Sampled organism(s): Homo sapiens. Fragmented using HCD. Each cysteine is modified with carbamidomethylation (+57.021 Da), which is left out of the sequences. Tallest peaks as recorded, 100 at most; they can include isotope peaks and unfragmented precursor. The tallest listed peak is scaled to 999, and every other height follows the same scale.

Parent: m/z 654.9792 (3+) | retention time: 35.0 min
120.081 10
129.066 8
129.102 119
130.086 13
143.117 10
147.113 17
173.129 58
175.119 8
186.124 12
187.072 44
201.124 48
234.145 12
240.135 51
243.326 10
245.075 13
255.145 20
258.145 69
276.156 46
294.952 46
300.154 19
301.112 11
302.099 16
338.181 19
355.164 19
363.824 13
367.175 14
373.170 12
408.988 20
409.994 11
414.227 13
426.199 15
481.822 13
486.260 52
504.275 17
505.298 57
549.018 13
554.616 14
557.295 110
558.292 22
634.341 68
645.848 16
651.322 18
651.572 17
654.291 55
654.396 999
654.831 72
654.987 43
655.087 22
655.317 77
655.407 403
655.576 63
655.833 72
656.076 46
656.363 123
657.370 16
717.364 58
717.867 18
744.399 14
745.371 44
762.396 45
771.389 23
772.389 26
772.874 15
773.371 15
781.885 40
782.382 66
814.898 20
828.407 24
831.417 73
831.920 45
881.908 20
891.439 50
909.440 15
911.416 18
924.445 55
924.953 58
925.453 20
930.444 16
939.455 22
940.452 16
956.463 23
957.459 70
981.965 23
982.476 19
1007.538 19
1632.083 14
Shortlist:
1) N[+0.9840]GEVEGKEEVEQETKEK: 98%
Modified residues: deamidation on N1
Theoretical neutral mass: 1961.9066 Da
Intensity explained: 27%
Backbone bonds with an ion: 10 of 16
Species: Homo sapiens
Neutral mass: 1961.916 Da
Fragment annotation:
y(1)-18 129.102
y(1)-17 130.086
y(1) 147.113
y(2)-18 258.145
y(2) 276.156
b(3) 302.099
internal KEEV 486.260
y(4) 505.298
y(14)^3 554.616
y(5) 634.341
y(12)^2 717.364
y(12)^2 13C 717.867
y(6)-18 744.399
y(6)-17 745.371
y(6) 762.396
y(13)-18^2 772.874
y(13)-18^2 13C 773.371
y(13)^2 781.885
y(13)^2 13C 782.382
y(14)^2 831.417
y(14)^2 13C 831.920
y(7) 891.439
y(16)^2 924.445
y(16)^2 13C 924.953
y(16)^2 13C2 925.453
precursor^2 981.965